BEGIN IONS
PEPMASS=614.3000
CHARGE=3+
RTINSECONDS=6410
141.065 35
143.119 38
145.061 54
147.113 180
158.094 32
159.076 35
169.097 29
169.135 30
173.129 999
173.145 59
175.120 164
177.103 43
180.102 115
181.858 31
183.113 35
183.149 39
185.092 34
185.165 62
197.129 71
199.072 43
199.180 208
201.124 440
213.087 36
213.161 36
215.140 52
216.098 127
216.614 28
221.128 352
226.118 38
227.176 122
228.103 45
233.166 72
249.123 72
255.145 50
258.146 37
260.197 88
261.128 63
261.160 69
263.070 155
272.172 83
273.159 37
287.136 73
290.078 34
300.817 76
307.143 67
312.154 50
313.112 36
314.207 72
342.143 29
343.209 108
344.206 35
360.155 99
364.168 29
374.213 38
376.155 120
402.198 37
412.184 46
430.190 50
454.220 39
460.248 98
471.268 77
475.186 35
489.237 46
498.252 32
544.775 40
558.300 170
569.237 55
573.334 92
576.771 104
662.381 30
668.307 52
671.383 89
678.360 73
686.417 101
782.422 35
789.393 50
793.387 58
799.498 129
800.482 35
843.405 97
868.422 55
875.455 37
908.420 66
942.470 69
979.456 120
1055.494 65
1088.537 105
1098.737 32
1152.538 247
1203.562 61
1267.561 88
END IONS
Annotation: 175.120 y1 +R, 678.360 y5, 793.387 y6 +D, 908.420 y7 +D, 1055.494 y8 +F, 1152.538 y9 +P, 576.771 y9^2, 1267.561 y10 +D, 201.124 b2 +TV, 314.207 b3 +I, 158.094 y1-NH3, 1088.537 y9-CH4SO, 544.775 y9-CH4SO^2, 1203.562 y10-CH4SO, 183.113 b2-H2O, 173.129 a2, 360.155 internal DPF, 374.213 internal ILM[+15.9949], 376.155 internal LM[+15.9949]D, 475.186 internal DPFD, 489.237 internal ILM[+15.9949]D
Best hit: TVILM[+15.9949]DPFDDDLM[+15.9949]KR
Conf.: very high, 99%
Molecular formula: C79H129N19O27S2
Theoretical neutral mass: 1839.8747 Da
Bonds covered: 9 of 14
Organism: Rattus norvegicus
Precursor neutral mass: 1839.878 Da
Order taken from the database: T1-V2, L4-M5, D11-K14
Likely also present: SGAAVC[+57.0215]EFFLK (2+), giving 145.061 b2, 147.113 y1, 216.098 b3, 260.197 y2, 287.136 b4, 843.405 y6, 942.470 y7

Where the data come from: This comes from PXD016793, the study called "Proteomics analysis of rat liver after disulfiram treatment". The biological source of the sample is Rattus norvegicus. Experimental condition: strain: Sprague-Dawley; material: liver; treatment: none (standard diet alone); dose: 0 mg/kg body weight; medium: standard diet; time: 12 weeks. Cleavage enzyme: trypsin. Fragmentation was carried out by HCD, with Q Exactive as the instrument.